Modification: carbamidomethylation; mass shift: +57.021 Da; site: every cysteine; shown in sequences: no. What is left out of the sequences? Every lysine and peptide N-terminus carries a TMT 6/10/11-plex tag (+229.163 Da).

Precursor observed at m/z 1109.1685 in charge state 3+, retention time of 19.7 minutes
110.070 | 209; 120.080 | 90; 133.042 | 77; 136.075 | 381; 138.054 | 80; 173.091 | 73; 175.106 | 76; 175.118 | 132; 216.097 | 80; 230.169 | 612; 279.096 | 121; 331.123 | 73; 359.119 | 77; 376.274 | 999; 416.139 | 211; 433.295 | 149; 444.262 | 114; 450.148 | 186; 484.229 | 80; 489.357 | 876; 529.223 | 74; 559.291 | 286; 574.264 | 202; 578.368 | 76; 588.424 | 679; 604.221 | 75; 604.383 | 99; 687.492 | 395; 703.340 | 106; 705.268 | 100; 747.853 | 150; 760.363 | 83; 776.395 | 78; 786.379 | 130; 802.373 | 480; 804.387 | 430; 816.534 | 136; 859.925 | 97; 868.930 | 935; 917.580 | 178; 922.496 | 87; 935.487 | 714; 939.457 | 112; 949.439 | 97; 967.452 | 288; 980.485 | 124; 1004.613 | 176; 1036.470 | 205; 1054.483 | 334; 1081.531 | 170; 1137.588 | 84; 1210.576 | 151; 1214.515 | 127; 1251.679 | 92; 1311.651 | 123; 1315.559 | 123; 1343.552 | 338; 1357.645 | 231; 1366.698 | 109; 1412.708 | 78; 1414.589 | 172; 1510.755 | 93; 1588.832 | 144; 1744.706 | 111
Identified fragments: 376.27 (y1 +K); 489.36 (y2 +I); 588.42 (y3 +V); 687.49 (y4 +V); 816.53 (y5 +E); 917.58 (y6 +T); 1004.61 (y7 +S); 1251.68 (y9 +SC); 1366.70 (y10 +D); 1510.76 (y12 +GS); 444.26 (b2 +VD); 559.29 (b3 +D); 703.34 (b5 +SG); 804.39 (b6 +T); 967.45 (b7 +Y); 1054.48 (b8 +S); 1214.52 (b9 +C); 1343.55 (b10 +E); 1414.59 (b11 +A); 1744.71 (b14 +TND); 786.38 (b6-H2O); 949.44 (b7-H2O); 1036.47 (b8-H2O); 776.40 (a6); 939.46 (a7); 1315.56 (a10); 173.09 (internal AT); 216.10 (internal TN); 331.12 (internal TND); 133.04 (Imm-C(cam)); 136.08 (Imm-Y); 230.17 (whole tag)
Best match: VDDSGTYSCEATNDAGSDSCSTEVVIK
P(correct): 0.99
Formula: C129[13C]8H219N33[15N]2O56S2
Precursor error: -5.4 ppm
Share of listed intensity explained: 59%
Backbone bonds with an ion: 20 of 26
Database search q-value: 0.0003
Observed mass: 3324.484 Da

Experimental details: Protein digestion was performed with trypsin. Note that fragmentation was by HCD.